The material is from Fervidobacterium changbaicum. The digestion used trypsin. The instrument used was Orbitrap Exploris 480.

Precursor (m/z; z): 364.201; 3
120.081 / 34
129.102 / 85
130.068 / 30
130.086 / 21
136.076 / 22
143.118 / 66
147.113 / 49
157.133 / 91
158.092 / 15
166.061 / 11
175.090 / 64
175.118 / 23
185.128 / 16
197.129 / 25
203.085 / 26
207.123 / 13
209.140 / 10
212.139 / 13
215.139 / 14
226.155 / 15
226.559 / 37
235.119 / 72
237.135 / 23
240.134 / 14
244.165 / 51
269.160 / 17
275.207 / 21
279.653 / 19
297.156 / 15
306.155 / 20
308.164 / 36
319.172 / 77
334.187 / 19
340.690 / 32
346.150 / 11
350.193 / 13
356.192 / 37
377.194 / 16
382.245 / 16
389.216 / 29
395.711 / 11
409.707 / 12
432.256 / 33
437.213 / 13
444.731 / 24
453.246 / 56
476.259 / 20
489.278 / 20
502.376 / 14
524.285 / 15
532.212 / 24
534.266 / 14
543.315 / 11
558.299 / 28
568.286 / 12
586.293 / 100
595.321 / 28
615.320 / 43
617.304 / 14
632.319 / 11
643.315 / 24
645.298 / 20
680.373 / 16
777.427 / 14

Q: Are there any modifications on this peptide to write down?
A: None.

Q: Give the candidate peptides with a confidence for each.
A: AIEPHEGLPK (very high, 99%)

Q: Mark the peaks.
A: 129.102 y1-H2O+; 130.086 y1-NH3+; 147.113 y1+; 157.133 a2+; 185.128 b2+; 226.155 y2-H2O+; 244.165 y2+; 340.690 y6++; 389.216 y7++; 444.731 y8-H2O++; 543.315 y5+; 680.373 y6+; 777.427 y7+

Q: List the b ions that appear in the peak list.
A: b2.

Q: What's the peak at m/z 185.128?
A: m/z 185.128: b2+, the first 2 residues (AI), charge 1+.